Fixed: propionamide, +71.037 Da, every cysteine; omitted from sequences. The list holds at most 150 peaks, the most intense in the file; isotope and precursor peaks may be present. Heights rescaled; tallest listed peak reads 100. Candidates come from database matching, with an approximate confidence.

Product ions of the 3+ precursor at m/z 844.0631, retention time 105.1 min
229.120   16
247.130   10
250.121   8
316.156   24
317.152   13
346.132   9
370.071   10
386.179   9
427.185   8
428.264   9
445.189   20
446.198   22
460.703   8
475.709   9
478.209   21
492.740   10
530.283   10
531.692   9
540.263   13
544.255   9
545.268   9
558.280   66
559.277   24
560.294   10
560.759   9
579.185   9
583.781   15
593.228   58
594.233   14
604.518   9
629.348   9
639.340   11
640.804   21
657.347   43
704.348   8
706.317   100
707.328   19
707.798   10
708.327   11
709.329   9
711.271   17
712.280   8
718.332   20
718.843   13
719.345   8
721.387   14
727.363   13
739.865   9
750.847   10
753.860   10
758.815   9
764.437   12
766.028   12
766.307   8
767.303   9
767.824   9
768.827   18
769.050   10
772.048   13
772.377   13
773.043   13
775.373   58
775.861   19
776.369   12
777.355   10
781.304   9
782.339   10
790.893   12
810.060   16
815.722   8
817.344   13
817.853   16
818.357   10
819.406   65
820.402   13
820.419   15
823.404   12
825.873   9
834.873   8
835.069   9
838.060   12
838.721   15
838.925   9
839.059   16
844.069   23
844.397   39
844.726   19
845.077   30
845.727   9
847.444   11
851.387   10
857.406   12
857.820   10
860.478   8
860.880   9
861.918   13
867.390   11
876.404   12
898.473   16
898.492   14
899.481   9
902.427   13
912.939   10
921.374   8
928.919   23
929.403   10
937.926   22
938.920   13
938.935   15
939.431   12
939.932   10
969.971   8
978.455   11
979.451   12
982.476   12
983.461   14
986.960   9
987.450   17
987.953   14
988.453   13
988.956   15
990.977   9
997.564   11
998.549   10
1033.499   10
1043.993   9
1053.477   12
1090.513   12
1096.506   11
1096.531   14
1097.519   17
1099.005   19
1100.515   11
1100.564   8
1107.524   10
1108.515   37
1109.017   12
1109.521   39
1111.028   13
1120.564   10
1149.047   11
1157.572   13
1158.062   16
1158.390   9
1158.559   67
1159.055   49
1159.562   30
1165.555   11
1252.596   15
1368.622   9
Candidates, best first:
* SEVELVQLVIDGVNYLIDCER and an iron(III) ion in place of three protons (+52.911 Da), position not fixed by the fragments	fairly high
From protein: Creatine kinase U-type, mitochondrial (CKMT1A, P12532)
Location: 378-398
Species: Homo sapiens
Fragment ions:
- 316.156: b3+
- 427.185: b4-H2O+
- 445.189: b4+
- 478.209: y3+
- 530.283: a5+
- 540.263: b5-H2O+
- 558.280: b5+
- 593.228: y4+
- 594.233: y4+ iso1
- 629.348: a6+
- 639.340: b6-H2O+
- 657.347: b6+
- 706.317: y5+
- 758.815: y12-NH3++
- 767.303: y12++
- 819.406: y6+
- 838.060: prec-H2O+++
- 844.069: prec+++
- 844.397: prec+++ iso1
- 844.726: prec+++ iso2
- 898.492: b8+
- 928.919: y15-NH3++
- 978.455: y16-NH3++
- 982.476: y7+
- 986.960: y16++
- 997.564: b9+
- 1096.506: y8+
- 1099.005: y18-H2O++
- 1149.047: y19-NH3++
- 1157.572: y19++
- 1252.596: y10+

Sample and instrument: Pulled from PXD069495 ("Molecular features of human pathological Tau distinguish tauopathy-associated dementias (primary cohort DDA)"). Source organism: Homo sapiens. Sample details: material: cerebral cortex; clinical group: Alzheimer disease; extract: sarkosyl-insoluble fraction. Digestion of the proteins employed trypsin. Acquisition instrument: timsTOF Pro.